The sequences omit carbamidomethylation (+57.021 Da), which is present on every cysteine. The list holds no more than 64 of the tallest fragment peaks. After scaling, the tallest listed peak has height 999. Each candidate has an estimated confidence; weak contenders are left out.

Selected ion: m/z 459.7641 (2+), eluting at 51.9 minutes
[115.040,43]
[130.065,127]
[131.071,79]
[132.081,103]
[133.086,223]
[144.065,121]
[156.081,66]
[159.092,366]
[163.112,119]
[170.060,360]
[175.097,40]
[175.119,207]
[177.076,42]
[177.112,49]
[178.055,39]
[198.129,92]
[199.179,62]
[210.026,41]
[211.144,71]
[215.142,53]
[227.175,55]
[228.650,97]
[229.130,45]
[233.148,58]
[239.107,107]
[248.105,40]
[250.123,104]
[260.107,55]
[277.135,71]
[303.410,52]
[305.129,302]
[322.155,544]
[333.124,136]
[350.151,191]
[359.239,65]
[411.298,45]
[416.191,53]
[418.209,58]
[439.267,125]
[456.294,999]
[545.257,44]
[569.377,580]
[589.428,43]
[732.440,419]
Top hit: WYIPLAR - firm
Share of listed intensity explained: 56% | Backbone bonds with an ion: 5 of 6 | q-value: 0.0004 | Neutral mass: 917.514 Da | Order not fixed by the main ion series: L5-A6
Fragment ions:
[115.040,43] "?"
[130.065,127] "?"
[131.071,79] "?"
[132.081,103] "?"
[133.086,223] "?"
[144.065,121] "?"
[156.081,66] "?"
[159.092,366] "immonium W"
[163.112,119] "?"
[170.060,360] "?"
[175.097,40] "?"
[175.119,207] "y1"
[177.076,42] "?"
[177.112,49] "?"
[178.055,39] "?"
[198.129,92] "?"
[199.179,62] "?"
[210.026,41] "?"
[211.144,71] "int. IP"
[215.142,53] "?"
[227.175,55] "?"
[228.650,97] "y4++"
[229.130,45] "y2-NH3"
[233.148,58] "?"
[239.107,107] "?"
[248.105,40] "?"
[250.123,104] "?"
[260.107,55] "?"
[277.135,71] "?"
[303.410,52] "?"
[305.129,302] "?"
[322.155,544] "a2"
[333.124,136] "?"
[350.151,191] "b2"
[359.239,65] "y3"
[411.298,45] "?"
[416.191,53] "?"
[418.209,58] "?"
[439.267,125] "y4-NH3"
[456.294,999] "y4"
[545.257,44] "?"
[569.377,580] "y5"
[589.428,43] "?"
[732.440,419] "y6"

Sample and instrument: Digest: trypsin. Data were collected with HCD fragmentation on Q Exactive.